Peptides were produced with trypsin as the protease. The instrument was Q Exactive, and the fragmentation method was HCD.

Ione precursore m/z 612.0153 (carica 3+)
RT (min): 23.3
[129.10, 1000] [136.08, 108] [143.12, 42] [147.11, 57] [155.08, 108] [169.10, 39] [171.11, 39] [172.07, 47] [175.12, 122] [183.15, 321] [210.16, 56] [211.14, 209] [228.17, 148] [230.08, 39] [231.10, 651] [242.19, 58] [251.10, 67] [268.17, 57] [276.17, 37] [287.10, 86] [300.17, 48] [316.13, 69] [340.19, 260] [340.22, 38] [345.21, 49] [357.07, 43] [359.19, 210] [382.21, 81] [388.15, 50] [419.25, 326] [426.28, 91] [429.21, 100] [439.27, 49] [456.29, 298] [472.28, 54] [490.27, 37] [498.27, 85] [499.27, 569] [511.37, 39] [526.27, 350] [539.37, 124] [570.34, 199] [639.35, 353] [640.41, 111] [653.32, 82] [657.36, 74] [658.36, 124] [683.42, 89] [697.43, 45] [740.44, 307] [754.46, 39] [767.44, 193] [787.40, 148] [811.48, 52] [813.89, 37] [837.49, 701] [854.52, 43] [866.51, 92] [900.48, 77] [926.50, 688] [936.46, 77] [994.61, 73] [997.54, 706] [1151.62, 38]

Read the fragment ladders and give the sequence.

The neutral mass calculated from the precursor m/z 612.0153 and charge 3+ is 1833.024 Da.

Reading the y ions from the C-terminus, with water plus a proton (19.018) as the start:
y1 175.12: +156.10 = R
y? 456.29: +281.17 = a gap that this step does not resolve
y? 570.34: +114.05 = N
y? 683.42: +113.08 = L/I
y? 740.44: +57.02 = G
y? 837.49: +97.05 = P
The whole peptide (MH+) lies 996.54 above the last y ion, matching a gap that this step does not resolve

b ions in order from the N-terminus, measured from a proton (1.007):
b? 426.28: +425.27 = a gap that this step does not resolve
b? 539.37: +113.09 = L/I
b? 640.41: +101.04 = T
b? 697.43: +57.02 = G
b? 754.46: +57.03 = G
b? 811.48: +57.02 = G
b? 926.50: +115.02 = D
b? 997.54: +71.04 = A
b? 1151.62: +154.08 = a gap (could be G + P, in either order)

Together the steps give <gap 425.27>LTGGGDAPGLN<gap 281.17>R, with each open stretch written as its mass. Any L could be I.

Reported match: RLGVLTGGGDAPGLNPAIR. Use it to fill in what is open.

Gap 425.27 -> RLGV (425.275)
Gap 281.17 -> PAI (281.174)
Whole peptide: calculated 1833.022 Da, measured 1833.024.

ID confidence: 99%
Marked peaks: {"int. LG-CO": 143.12, "int. PG": 155.08, "int. AP": 169.10, "int. LG": 171.11, "int. GGG": 172.07, "y1": 175.12, "int. GGD": 230.08, "int. PGL": 268.17, "int. GGGD": 287.10, "b7-H2O^2+": 340.22, "int. PGLN": 382.21, "y8^2+": 419.25, "b4": 426.28, "y4-NH3": 439.27, "y4": 456.29, "b11-H2O^2+": 490.27, "b11^2+": 499.27, "a5": 511.37, "b5": 539.37, "y5": 570.34, "b6": 640.41, "y6": 683.42, "b7": 697.43, "y7": 740.44, "b8": 754.46, "b9": 811.48, "y8": 837.49, "b10": 926.50, "b11": 997.54, "b13": 1151.62}